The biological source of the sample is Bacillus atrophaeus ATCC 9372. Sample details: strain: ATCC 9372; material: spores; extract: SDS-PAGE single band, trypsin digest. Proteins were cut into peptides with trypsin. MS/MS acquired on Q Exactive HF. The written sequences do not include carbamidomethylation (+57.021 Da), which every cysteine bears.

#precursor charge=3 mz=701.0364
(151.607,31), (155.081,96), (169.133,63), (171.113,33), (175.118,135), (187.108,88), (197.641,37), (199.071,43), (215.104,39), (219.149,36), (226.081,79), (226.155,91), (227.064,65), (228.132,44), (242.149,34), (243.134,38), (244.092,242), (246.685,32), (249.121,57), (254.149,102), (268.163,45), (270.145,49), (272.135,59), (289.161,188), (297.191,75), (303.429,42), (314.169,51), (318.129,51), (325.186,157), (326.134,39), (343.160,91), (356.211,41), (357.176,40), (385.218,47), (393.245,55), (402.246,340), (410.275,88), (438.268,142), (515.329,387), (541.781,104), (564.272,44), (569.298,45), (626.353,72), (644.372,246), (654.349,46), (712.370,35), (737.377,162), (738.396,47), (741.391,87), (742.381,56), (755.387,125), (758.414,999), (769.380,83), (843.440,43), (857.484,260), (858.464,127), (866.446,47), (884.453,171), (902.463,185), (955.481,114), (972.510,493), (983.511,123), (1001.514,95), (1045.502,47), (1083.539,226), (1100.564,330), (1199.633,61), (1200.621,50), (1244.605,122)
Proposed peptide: GPVALSETFVQDVNEILNR
Assignment confidence: very strong
Error: +1.1 ppm
Matched intensity: 84%
Cleavages seen: 16 of 18
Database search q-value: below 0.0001
Protein match: tRNA-binding domain-containing protein (BATR1942_12715, A0ABM5LZX0)
Position in protein: 63-81
Precursor neutral mass: 2100.087 Da
Matched peaks:
b2	155.081
int VA	171.113
y1	175.118
int DV-CO	187.108
int DV	215.104
a3	226.155
int VQ	228.132
int EI	243.134
int QD	244.092
int TF	249.121
b3	254.149
int PVA	268.163
y2-NH3	272.135
y2	289.161
a4	297.191
int SET	318.129
b4	325.186
int VQD	343.160
int NEI	357.176
y3-NH3	385.218
y3	402.246
a5	410.275
b5	438.268
y4	515.329
y9-H2O++	541.781
y5-H2O	626.353
y5	644.372
b7	654.349
b8-H2O	737.377
y6-NH3	741.391
b8	755.387
y6	758.414
y7	857.484
b9-H2O	884.453
b9	902.463
y8-NH3	955.481
y8	972.510
b10-H2O	983.511
b10	1001.514
y9-NH3	1083.539
y9	1100.564
y10	1199.633
b12	1244.605